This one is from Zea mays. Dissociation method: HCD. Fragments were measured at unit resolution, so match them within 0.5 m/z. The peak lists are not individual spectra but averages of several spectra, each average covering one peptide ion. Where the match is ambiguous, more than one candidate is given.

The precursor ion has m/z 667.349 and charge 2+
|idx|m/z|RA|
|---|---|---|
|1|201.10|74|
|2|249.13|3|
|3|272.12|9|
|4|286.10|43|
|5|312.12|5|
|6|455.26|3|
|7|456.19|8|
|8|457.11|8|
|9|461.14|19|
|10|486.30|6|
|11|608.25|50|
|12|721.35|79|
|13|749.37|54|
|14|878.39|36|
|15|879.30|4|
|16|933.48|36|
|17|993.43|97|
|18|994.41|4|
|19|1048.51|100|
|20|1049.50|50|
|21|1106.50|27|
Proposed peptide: VWDVLLFDGNR
Confidence in the match: very strong
Modifications: none | Theoretical neutral mass: 1332.6826 Da | Order not fixed by the main ion series: V1-W2, V4-L5, D8-R11
Interpreted peaks: y2-NH3 (272.12) | b2 (286.10) | y4 (461.14) | y5 (608.25) | y6 (721.35) | y8 (933.48) | y9 (1048.51) | y9 iso1 (1049.50)